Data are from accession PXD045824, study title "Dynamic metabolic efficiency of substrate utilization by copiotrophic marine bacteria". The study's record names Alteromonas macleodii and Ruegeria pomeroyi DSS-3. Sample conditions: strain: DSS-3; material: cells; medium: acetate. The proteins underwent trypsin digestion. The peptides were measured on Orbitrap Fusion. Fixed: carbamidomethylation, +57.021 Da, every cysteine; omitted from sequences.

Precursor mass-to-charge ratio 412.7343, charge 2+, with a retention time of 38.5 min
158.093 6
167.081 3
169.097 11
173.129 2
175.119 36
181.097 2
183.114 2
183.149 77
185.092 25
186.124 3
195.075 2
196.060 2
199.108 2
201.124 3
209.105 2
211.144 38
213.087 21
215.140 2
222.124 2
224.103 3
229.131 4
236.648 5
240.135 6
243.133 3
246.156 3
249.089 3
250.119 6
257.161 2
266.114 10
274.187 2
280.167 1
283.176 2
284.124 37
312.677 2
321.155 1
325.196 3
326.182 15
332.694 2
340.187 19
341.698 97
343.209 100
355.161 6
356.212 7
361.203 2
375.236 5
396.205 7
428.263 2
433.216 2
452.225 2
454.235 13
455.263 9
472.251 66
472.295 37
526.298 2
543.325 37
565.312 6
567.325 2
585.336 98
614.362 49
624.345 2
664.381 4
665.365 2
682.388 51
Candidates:
1) AAPLEPAR (99%)
Theoretical neutral mass: 823.4552 Da | Mass error: -1.4 ppm | Matched intensity: 66% | Bonds covered: 6 of 7 | Protein match: Cold shock DNA-binding domain protein (SPO2140, Q5LRI8) | Residues: 100-107 | Taxon: Ruegeria pomeroyi | Observed mass: 823.454 Da | Residues whose order the peaks leave open: none
Peaks accounted for: y1-NH3 at 158.093; AP internal at 169.097; y1 at 175.119; PL-CO internal at 183.149; PL internal at 211.144; LE-CO internal at 215.140; b3-H2O at 222.124; y2-NH3 at 229.131; b3 at 240.135; LE internal at 243.133; y2 at 246.156; y3-H2O at 325.196; y3-NH3 at 326.182; y6-H2O++ at 332.694; PLE internal at 340.187; y6++ at 341.698; y3 at 343.209; y4 at 472.251; y5-H2O at 567.325; y5 at 585.336; y6-H2O at 664.381; y6-NH3 at 665.365; y6 at 682.388
Likely co-fragmented peptide: DPAAPTVR (2+, m/z 413.72): b2 at 213.087; y2 at 274.187; b3 at 284.124; b4 at 355.161; y3 at 375.236; y5 at 543.325; y6 at 614.362